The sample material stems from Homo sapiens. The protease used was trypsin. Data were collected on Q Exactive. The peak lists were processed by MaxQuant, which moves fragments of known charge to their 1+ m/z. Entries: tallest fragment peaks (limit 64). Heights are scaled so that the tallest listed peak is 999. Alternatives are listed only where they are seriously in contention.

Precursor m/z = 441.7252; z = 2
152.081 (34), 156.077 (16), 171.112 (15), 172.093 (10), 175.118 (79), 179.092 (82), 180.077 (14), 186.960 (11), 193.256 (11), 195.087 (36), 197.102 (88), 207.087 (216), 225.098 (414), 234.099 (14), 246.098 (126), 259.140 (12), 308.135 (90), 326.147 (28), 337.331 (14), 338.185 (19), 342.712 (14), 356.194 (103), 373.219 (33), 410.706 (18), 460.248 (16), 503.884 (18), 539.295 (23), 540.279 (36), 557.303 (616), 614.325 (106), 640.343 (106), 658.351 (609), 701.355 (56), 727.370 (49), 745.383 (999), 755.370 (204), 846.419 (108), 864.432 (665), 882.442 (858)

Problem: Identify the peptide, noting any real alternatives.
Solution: {"HSTPSPTR": "confident"}

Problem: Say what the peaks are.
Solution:
mz,ion
175.118,y1
373.219,y3
460.248,y4
557.303,y5
658.351,y6
745.383,y7
225.098,b2
326.147,b3
259.140,y2-NH3
356.194,y3-NH3
539.295,y5-H2O
540.279,y5-NH3
640.343,y6-H2O
727.370,y7-H2O
207.087,b2-H2O
308.135,b3-H2O
197.102,a2
882.442,precursor